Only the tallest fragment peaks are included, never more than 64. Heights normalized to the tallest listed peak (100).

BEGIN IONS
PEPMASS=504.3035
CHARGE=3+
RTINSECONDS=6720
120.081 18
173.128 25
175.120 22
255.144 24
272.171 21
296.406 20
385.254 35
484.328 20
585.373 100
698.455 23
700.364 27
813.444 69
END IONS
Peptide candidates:
1) SDLRDLLLTVLPR	99%
Modifications: none
Calculated mass: 1509.8879 Da
Bond coverage: 7 of 12
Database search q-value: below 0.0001
Precursor neutral mass: 1509.889 Da
Stretches of unproven order: S1-L6
Peak identities:
| m/z | ion |
|---|---|
| 175.120 | y1 |
| 272.171 | y2 |
| 385.254 | y3 |
| 484.328 | y4 |
| 585.373 | y5 |
| 698.455 | y6 |
| 700.364 | b6 |
| 813.444 | b7 |
| 255.144 | y2-17 |

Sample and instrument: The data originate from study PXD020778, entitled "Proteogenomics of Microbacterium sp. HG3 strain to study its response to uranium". Species of origin: Microbacterium sp. Recorded for this sample: strain: HG3. The proteins had been digested by trypsin. The instrument used was Q Exactive HF.